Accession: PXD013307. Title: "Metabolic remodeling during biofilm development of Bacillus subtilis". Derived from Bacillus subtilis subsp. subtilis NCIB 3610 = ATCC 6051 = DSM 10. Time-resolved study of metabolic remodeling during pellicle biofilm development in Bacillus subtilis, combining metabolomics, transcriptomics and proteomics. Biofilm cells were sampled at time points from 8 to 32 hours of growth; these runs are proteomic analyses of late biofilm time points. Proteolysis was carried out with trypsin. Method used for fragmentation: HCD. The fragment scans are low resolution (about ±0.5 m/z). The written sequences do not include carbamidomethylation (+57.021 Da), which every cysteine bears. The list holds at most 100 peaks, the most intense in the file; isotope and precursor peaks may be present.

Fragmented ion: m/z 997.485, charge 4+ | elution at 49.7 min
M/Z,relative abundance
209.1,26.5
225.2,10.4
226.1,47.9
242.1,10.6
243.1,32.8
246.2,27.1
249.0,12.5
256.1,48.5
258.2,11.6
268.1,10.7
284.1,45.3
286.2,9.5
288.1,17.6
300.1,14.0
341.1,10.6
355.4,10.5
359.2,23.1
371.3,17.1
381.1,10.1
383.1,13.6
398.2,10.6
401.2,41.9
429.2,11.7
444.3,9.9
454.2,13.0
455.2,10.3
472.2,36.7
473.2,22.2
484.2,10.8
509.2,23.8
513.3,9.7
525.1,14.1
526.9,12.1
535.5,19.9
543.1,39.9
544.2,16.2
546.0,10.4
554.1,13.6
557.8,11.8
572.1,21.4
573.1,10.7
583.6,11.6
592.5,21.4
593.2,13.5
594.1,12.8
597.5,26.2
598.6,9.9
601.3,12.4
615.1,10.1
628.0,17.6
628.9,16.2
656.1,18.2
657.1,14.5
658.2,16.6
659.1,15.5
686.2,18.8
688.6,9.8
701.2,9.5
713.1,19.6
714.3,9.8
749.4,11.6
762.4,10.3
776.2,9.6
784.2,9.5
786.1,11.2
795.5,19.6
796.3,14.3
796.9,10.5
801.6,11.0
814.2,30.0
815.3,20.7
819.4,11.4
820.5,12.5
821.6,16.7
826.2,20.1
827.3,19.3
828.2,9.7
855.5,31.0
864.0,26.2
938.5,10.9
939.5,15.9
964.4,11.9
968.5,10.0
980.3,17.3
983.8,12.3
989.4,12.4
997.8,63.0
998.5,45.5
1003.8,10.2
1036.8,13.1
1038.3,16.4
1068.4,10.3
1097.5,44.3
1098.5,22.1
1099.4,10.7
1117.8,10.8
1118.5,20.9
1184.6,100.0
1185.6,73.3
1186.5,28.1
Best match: NKPGSIGCPWPSTDAAIYSEETGELAAPYEHGEIIVK
Assignment confidence: 99%
Theoretical neutral mass: 3985.9044 Da; Matched intensity: 24%; Cleavages seen: 10 of 36; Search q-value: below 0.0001; Residues whose order the peaks leave open: N1-K2, P3-S5, I6-W10, P11-D14, I17-A27, P28-E30, H31-E33, V36-K37
Peaks accounted for: [(226.1, "b_2-NH3"), (243.1, "b_2"), (246.2, "y_2"), (359.2, "y_3"), (472.2, "y_4"), (484.2, "b_5"), (749.4, "b_14++"), (795.5, "y_7"), (820.5, "b_16++"), (1097.5, "b_10"), (1098.5, "b_10 M+1"), (1184.6, "y_10"), (1185.6, "y_10 M+1")]